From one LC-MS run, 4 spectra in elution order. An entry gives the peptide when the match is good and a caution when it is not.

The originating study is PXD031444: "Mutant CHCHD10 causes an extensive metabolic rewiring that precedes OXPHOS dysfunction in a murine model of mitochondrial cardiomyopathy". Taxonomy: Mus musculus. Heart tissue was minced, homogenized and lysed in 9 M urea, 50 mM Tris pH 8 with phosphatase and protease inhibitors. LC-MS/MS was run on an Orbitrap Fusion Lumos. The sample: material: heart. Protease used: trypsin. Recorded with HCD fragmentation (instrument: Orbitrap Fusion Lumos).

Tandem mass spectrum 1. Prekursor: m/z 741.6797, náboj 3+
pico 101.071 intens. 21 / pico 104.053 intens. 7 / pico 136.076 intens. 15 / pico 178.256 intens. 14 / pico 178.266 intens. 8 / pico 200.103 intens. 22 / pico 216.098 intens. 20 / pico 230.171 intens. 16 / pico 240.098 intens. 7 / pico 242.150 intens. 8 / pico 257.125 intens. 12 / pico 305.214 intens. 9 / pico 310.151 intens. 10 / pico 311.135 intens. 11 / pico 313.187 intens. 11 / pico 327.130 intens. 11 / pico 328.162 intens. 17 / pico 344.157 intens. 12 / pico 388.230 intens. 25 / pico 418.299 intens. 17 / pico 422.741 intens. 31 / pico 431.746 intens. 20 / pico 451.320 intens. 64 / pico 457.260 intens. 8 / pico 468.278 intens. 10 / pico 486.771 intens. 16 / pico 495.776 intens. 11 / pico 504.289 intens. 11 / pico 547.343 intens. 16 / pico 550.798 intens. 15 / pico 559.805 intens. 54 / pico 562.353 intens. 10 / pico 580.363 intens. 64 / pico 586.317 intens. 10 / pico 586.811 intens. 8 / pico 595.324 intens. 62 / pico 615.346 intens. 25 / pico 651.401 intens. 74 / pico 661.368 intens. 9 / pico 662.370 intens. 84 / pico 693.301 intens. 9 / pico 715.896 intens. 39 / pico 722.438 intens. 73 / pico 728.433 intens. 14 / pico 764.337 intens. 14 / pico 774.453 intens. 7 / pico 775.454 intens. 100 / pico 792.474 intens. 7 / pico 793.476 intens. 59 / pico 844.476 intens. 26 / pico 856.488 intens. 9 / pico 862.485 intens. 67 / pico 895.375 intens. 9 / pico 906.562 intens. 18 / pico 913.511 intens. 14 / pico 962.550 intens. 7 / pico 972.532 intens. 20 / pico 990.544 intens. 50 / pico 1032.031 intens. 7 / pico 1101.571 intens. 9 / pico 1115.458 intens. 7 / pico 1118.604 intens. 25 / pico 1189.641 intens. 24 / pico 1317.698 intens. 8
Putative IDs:
1. (tmtpro)-YFLQGMGYM(ox)ASSC(cam)MTR [55%]
2. (tmtpro)-YFLQGMGYMASSC(cam)M(ox)TR [35%]
The site of the modification is ambiguous.
Peak labels (top candidate):
pico 101.071 intens. 21 (imm. Q) / pico 104.053 intens. 7 (imm. M) / pico 136.076 intens. 15 (imm. Y) / pico 178.256 intens. 14 (?) / pico 178.266 intens. 8 (?) / pico 200.103 intens. 22 (?) / pico 216.098 intens. 20 (?) / pico 230.171 intens. 16 (?) / pico 240.098 intens. 7 (?) / pico 242.150 intens. 8 (?) / pico 257.125 intens. 12 (?) / pico 305.214 intens. 9 (intact tag) / pico 310.151 intens. 10 (?) / pico 311.135 intens. 11 (?) / pico 313.187 intens. 11 (?) / pico 327.130 intens. 11 (?) / pico 328.162 intens. 17 (?) / pico 344.157 intens. 12 (?) / pico 388.230 intens. 25 (?) / pico 418.299 intens. 17 (?) / pico 422.741 intens. 31 (?) / pico 431.746 intens. 20 (?) / pico 451.320 intens. 64 (?) / pico 457.260 intens. 8 (?) / pico 468.278 intens. 10 (b1+) / pico 486.771 intens. 16 (?) / pico 495.776 intens. 11 (?) / pico 504.289 intens. 11 (?) / pico 547.343 intens. 16 (?) / pico 550.798 intens. 15 (?) / pico 559.805 intens. 54 (?) / pico 562.353 intens. 10 (?) / pico 580.363 intens. 64 (?) / pico 586.317 intens. 10 (?) / pico 586.811 intens. 8 (?) / pico 595.324 intens. 62 (?) / pico 615.346 intens. 25 (b2+) / pico 651.401 intens. 74 (?) / pico 661.368 intens. 9 (?) / pico 662.370 intens. 84 (?) / pico 693.301 intens. 9 (?) / pico 715.896 intens. 39 (?) / pico 722.438 intens. 73 (?) / pico 728.433 intens. 14 (b3+) / pico 764.337 intens. 14 (?) / pico 774.453 intens. 7 (?) / pico 775.454 intens. 100 (?) / pico 792.474 intens. 7 (?) / pico 793.476 intens. 59 (?) / pico 844.476 intens. 26 (?) / pico 856.488 intens. 9 (b4+) / pico 862.485 intens. 67 (?) / pico 895.375 intens. 9 (y8-CH4SO+) / pico 906.562 intens. 18 (?) / pico 913.511 intens. 14 (b5+) / pico 962.550 intens. 7 (?) / pico 972.532 intens. 20 (?) / pico 990.544 intens. 50 (?) / pico 1032.031 intens. 7 (?) / pico 1101.571 intens. 9 (b7+) / pico 1115.458 intens. 7 (y10-CH4SO+) / pico 1118.604 intens. 25 (?) / pico 1189.641 intens. 24 (?) / pico 1317.698 intens. 8 (?)
Probable co-eluting peptide: (tmtpro)-IEDLSQQAQLAAAEK(tmtpro), 3+, precursor 741.76. Ions: y1+ 451.320, b2+ 547.343, y2+ 580.363, y3+ 651.401, b3+ 662.370, y4+ 722.438, b4+ 775.454, y5+ 793.476, b5+ 862.485, y6+ 906.562, b6+ 990.544, b7+ 1118.604, b8+ 1189.641, b9+ 1317.698

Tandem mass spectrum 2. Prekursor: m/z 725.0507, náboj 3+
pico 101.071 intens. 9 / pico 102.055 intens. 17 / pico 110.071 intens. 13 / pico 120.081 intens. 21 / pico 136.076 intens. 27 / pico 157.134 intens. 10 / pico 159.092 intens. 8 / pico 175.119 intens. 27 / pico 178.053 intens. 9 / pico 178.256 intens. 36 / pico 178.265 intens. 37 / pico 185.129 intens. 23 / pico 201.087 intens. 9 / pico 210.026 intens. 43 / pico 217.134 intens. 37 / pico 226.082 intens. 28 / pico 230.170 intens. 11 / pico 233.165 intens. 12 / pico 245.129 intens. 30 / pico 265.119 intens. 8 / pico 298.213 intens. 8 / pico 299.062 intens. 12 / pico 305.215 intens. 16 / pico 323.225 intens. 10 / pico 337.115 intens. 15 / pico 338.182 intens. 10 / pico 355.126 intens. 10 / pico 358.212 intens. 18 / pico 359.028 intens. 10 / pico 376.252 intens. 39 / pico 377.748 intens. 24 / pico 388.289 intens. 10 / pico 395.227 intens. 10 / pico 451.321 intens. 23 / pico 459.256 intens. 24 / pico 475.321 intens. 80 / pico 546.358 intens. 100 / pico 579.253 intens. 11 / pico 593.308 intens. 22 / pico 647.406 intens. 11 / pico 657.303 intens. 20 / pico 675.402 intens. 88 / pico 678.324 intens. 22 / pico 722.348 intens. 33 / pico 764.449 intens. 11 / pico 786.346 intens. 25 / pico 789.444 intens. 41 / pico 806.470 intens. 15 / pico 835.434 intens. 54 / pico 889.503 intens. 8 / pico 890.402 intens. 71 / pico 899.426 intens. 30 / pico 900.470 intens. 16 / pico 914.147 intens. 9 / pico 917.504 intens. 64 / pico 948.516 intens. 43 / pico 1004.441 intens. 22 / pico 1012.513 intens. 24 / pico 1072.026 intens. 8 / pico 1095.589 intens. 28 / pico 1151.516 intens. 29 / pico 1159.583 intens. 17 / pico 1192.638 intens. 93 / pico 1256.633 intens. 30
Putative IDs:
1. (tmtpro)-AVAENQPFLIEAM(ox)TYR [99%]
Mass error: +4.3 ppm | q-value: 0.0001 | Order not fixed by the main ion series: A12-T14
Peak labels:
pico 101.071 intens. 9 (imm. Q) / pico 102.055 intens. 17 (imm. E) / pico 110.071 intens. 13 (?) / pico 120.081 intens. 21 (imm. F) / pico 136.076 intens. 27 (imm. Y) / pico 157.134 intens. 10 (?) / pico 159.092 intens. 8 (?) / pico 175.119 intens. 27 (y1+) / pico 178.053 intens. 9 (?) / pico 178.256 intens. 36 (?) / pico 178.265 intens. 37 (?) / pico 185.129 intens. 23 (?) / pico 201.087 intens. 9 (?) / pico 210.026 intens. 43 (?) / pico 217.134 intens. 37 (?) / pico 226.082 intens. 28 (?) / pico 230.170 intens. 11 (?) / pico 233.165 intens. 12 (?) / pico 245.129 intens. 30 (?) / pico 265.119 intens. 8 (?) / pico 298.213 intens. 8 (?) / pico 299.062 intens. 12 (?) / pico 305.215 intens. 16 (intact tag) / pico 323.225 intens. 10 (?) / pico 337.115 intens. 15 (?) / pico 338.182 intens. 10 (y2+) / pico 355.126 intens. 10 (?) / pico 358.212 intens. 18 (int. PFL) / pico 359.028 intens. 10 (?) / pico 376.252 intens. 39 (b1+) / pico 377.748 intens. 24 (?) / pico 388.289 intens. 10 (?) / pico 395.227 intens. 10 (?) / pico 451.321 intens. 23 (?) / pico 459.256 intens. 24 (?) / pico 475.321 intens. 80 (b2+) / pico 546.358 intens. 100 (b3+) / pico 579.253 intens. 11 (?) / pico 593.308 intens. 22 (y5-CH4SO+) / pico 647.406 intens. 11 (a4+) / pico 657.303 intens. 20 (y5+) / pico 675.402 intens. 88 (b4+) / pico 678.324 intens. 22 (?) / pico 722.348 intens. 33 (y6-CH4SO+) / pico 764.449 intens. 11 (?) / pico 786.346 intens. 25 (y6+) / pico 789.444 intens. 41 (b5+) / pico 806.470 intens. 15 (?) / pico 835.434 intens. 54 (y7-CH4SO+) / pico 889.503 intens. 8 (a6+) / pico 890.402 intens. 71 (?) / pico 899.426 intens. 30 (y7+) / pico 900.470 intens. 16 (b6-NH3+) / pico 914.147 intens. 9 (?) / pico 917.504 intens. 64 (b6+) / pico 948.516 intens. 43 (y8-CH4SO+) / pico 1004.441 intens. 22 (?) / pico 1012.513 intens. 24 (y8+) / pico 1072.026 intens. 8 (?) / pico 1095.589 intens. 28 (y9-CH4SO+) / pico 1151.516 intens. 29 (?) / pico 1159.583 intens. 17 (y9+) / pico 1192.638 intens. 93 (y10-CH4SO+) / pico 1256.633 intens. 30 (y10+)

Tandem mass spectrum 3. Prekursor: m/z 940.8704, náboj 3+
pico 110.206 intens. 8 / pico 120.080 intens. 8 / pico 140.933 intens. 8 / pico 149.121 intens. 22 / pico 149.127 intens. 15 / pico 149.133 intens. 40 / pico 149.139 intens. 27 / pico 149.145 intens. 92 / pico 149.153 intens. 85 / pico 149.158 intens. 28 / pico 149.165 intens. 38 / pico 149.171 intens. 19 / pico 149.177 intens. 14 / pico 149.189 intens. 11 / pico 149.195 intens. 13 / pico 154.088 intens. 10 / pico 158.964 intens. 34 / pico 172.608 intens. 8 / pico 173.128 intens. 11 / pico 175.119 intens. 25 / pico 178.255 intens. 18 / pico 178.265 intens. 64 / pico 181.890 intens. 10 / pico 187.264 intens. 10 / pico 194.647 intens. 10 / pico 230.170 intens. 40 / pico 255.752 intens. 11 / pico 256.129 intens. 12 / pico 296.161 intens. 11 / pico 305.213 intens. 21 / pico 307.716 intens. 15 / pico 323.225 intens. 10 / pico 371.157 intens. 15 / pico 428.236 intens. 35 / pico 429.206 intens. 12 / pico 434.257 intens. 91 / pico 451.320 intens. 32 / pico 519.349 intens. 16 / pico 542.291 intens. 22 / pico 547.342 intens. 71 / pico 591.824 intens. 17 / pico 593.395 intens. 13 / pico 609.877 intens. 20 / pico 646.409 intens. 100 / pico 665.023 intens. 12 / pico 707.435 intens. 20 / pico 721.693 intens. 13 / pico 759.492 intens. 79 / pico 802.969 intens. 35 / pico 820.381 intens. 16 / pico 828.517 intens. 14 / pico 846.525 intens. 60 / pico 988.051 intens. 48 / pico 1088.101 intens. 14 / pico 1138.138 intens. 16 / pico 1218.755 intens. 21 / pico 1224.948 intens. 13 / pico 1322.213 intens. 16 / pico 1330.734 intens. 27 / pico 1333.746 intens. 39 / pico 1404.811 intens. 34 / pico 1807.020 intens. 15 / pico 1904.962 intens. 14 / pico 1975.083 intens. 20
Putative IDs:
1. (tmtpro)-EIVISPASDTVGELEQQLK(tmtpro)R [99%]
Mass error: +0.1 ppm | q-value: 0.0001 | Order not fixed by the main ion series: P6-D9, T10-V11, G12-E13, L14-K19
Peak labels:
pico 110.206 intens. 8 (?) / pico 120.080 intens. 8 (?) / pico 140.933 intens. 8 (?) / pico 149.121 intens. 22 (?) / pico 149.127 intens. 15 (?) / pico 149.133 intens. 40 (?) / pico 149.139 intens. 27 (?) / pico 149.145 intens. 92 (?) / pico 149.153 intens. 85 (?) / pico 149.158 intens. 28 (?) / pico 149.165 intens. 38 (?) / pico 149.171 intens. 19 (?) / pico 149.177 intens. 14 (?) / pico 149.189 intens. 11 (?) / pico 149.195 intens. 13 (?) / pico 154.088 intens. 10 (?) / pico 158.964 intens. 34 (?) / pico 172.608 intens. 8 (?) / pico 173.128 intens. 11 (?) / pico 175.119 intens. 25 (y1+) / pico 178.255 intens. 18 (?) / pico 178.265 intens. 64 (?) / pico 181.890 intens. 10 (?) / pico 187.264 intens. 10 (?) / pico 194.647 intens. 10 (?) / pico 230.170 intens. 40 (?) / pico 255.752 intens. 11 (?) / pico 256.129 intens. 12 (int. SPA) / pico 296.161 intens. 11 (?) / pico 305.213 intens. 21 (intact tag) / pico 307.716 intens. 15 (?) / pico 323.225 intens. 10 (?) / pico 371.157 intens. 15 (int. PASD) / pico 428.236 intens. 35 (?) / pico 429.206 intens. 12 (?) / pico 434.257 intens. 91 (b1+) / pico 451.320 intens. 32 (?) / pico 519.349 intens. 16 (a2+) / pico 542.291 intens. 22 (?) / pico 547.342 intens. 71 (b2+) / pico 591.824 intens. 17 (?) / pico 593.395 intens. 13 (?) / pico 609.877 intens. 20 (y7++) / pico 646.409 intens. 100 (b3+) / pico 665.023 intens. 12 (?) / pico 707.435 intens. 20 (?) / pico 721.693 intens. 13 (?) / pico 759.492 intens. 79 (b4+) / pico 802.969 intens. 35 (y11++) / pico 820.381 intens. 16 (?) / pico 828.517 intens. 14 (b5-H2O+) / pico 846.525 intens. 60 (b5+) / pico 988.051 intens. 48 (y15++) / pico 1088.101 intens. 14 (y17++) / pico 1138.138 intens. 16 (?) / pico 1218.755 intens. 21 (y7+) / pico 1224.948 intens. 13 (?) / pico 1322.213 intens. 16 (?) / pico 1330.734 intens. 27 (?) / pico 1333.746 intens. 39 (?) / pico 1404.811 intens. 34 (y9+) / pico 1807.020 intens. 15 (?) / pico 1904.962 intens. 14 (?) / pico 1975.083 intens. 20 (y15+)

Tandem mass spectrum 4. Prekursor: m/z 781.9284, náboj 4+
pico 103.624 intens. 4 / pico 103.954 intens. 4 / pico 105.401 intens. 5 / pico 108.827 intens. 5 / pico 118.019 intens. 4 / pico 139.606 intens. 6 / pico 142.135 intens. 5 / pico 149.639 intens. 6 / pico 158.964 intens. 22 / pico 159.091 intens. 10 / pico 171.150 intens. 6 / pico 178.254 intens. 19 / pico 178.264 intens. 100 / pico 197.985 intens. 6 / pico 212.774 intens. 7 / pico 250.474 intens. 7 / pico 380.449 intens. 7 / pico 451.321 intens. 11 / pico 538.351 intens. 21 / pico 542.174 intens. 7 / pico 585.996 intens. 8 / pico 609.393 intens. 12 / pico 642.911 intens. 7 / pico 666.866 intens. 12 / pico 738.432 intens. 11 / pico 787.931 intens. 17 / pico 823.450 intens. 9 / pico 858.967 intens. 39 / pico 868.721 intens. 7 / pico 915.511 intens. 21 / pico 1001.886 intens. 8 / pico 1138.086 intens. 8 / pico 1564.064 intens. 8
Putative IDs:
1. (tmtpro)-EYDTSK(tmtpro)IEAALWEEIEASK(tmtpro) [99%]
Mass error: +1.5 ppm | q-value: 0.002 | Order not fixed by the main ion series: E1-K6, I7-E8, W12-I15
Peak labels:
pico 103.624 intens. 4 (?) / pico 103.954 intens. 4 (?) / pico 105.401 intens. 5 (?) / pico 108.827 intens. 5 (?) / pico 118.019 intens. 4 (?) / pico 139.606 intens. 6 (?) / pico 142.135 intens. 5 (?) / pico 149.639 intens. 6 (?) / pico 158.964 intens. 22 (?) / pico 159.091 intens. 10 (imm. W) / pico 171.150 intens. 6 (?) / pico 178.254 intens. 19 (?) / pico 178.264 intens. 100 (?) / pico 197.985 intens. 6 (?) / pico 212.774 intens. 7 (?) / pico 250.474 intens. 7 (?) / pico 380.449 intens. 7 (?) / pico 451.321 intens. 11 (y1+) / pico 538.351 intens. 21 (y2+) / pico 542.174 intens. 7 (?) / pico 585.996 intens. 8 (?) / pico 609.393 intens. 12 (y3+) / pico 642.911 intens. 7 (?) / pico 666.866 intens. 12 (b6++) / pico 738.432 intens. 11 (y4+) / pico 787.931 intens. 17 (b8++) / pico 823.450 intens. 9 (b9++) / pico 858.967 intens. 39 (b10++) / pico 868.721 intens. 7 (?) / pico 915.511 intens. 21 (b11++) / pico 1001.886 intens. 8 (?) / pico 1138.086 intens. 8 (?) / pico 1564.064 intens. 8 (?)